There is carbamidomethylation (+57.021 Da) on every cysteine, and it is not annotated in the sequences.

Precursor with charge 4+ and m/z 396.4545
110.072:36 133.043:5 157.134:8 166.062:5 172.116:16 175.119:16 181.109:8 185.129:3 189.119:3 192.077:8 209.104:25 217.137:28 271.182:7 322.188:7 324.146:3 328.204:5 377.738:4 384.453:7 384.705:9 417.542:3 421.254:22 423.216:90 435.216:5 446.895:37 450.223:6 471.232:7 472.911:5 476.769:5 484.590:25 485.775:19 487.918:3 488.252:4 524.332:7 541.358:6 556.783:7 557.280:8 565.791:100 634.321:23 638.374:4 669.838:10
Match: MLAHCESVNPIRR
Chance of being right: 99%
Formula: C65H111N23O19S2
Calculated mass: 1581.7868 Da
Error: +1.3 ppm
Intensity explained: 87%
Cleavages seen: 10 of 12
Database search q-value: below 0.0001
Protein match: Enoyl-[acyl-carrier-protein] reductase [NADH] (fabI, A0A6L9JFZ7)
Residues: 206-218
Species: Photorhabdus laumondii
Observed mass: 1581.789 Da
Stretches of unproven order: P10-R12
Fragment matches:
110.072 36 Imm-H
133.043 5 Imm-C(cam)
157.134 8 internal LA-CO
166.062 5 unknown
172.116 16 unknown
175.119 16 y1
181.109 8 internal AH-CO
185.129 3 internal LA
189.119 3 unknown
192.077 8 unknown
209.104 25 internal AH
217.137 28 a2
271.182 7 y4 2+
322.188 7 internal LAH
324.146 3 unknown
328.204 5 y5 2+
377.738 4 y6 2+
384.453 7 unknown
384.705 9 unknown
417.542 3 unknown
421.254 22 y7 2+
423.216 90 y10 3+
435.216 5 b4-H2O
446.895 37 y11 3+
450.223 6 unknown
471.232 7 unknown
472.911 5 unknown
476.769 5 y8-H2O 2+
484.590 25 y12 3+
485.775 19 y8 2+
487.918 3 unknown
488.252 4 unknown
524.332 7 y4-NH3
541.358 6 y4
556.783 7 y9-H2O 2+
557.280 8 y9-NH3 2+
565.791 100 y9 2+
634.321 23 y10 2+
638.374 4 y5-NH3
669.838 10 y11 2+

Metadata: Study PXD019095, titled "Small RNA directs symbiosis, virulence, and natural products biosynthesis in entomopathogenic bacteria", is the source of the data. Organism(s): Photorhabdus laumondii. Proteolysis was carried out with trypsin. The spectra were recorded on Q Exactive.